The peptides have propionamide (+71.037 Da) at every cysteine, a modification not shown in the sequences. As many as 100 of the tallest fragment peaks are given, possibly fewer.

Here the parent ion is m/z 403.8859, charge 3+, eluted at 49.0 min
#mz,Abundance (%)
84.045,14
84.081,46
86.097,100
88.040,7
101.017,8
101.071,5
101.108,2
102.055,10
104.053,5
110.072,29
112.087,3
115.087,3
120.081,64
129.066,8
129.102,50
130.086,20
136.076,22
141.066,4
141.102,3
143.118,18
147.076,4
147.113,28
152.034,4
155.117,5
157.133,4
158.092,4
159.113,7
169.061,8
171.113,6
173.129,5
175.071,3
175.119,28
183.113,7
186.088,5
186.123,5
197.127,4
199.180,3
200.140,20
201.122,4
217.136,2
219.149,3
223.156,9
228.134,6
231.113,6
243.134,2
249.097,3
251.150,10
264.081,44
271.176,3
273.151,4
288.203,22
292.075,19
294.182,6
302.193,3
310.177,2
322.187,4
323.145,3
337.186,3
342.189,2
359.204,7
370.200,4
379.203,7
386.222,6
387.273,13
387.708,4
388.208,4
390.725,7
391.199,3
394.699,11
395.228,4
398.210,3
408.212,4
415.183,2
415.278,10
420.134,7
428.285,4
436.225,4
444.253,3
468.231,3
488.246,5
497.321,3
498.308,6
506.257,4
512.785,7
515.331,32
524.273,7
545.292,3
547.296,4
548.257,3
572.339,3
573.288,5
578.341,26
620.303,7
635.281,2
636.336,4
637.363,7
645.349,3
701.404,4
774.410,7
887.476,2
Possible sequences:
#1 GQHLHLETFK - very high
Modifications: none | Chemical formula: C55H84N16O15 | Calculated mass: 1208.6302 Da | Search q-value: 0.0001 | Observed mass: 1208.636 Da | Residues whose order the peaks leave open: G1-Q2
Matched peaks: immonium E-18 84.05, immonium K-17 84.08, immonium L/I 86.10, immonium Q 101.07, immonium K 101.11, immonium E 102.06, immonium H 110.07, immonium F 120.08, y1-18 129.10, y1-17 130.09, y1 147.11, a2 158.09, b2-17 169.06, b2 186.09, y2 294.18, y5-18^2 310.18, b3 323.15, y8^3 342.19, y6-17^2 379.20, y6^2 387.71, int. HLH 388.21, y3 395.23, prec-17^3 398.21, b7^2 408.21, b4 436.23, y7^2 444.25, y4-18 506.26, y8^2 512.79, y4 524.27, a5 545.29, b5 573.29, y5 637.36, y6 774.41

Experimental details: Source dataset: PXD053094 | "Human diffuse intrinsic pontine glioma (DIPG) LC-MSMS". The biological source of the sample is Homo sapiens. Sample conditions: material: anti-Flag immunoprecipitate from whole-cell lysate; extract: Flag affinity pull-down, SDS-PAGE gel bands. Digest: trypsin. MS instrument: Q Exactive HF | fragmentation: HCD.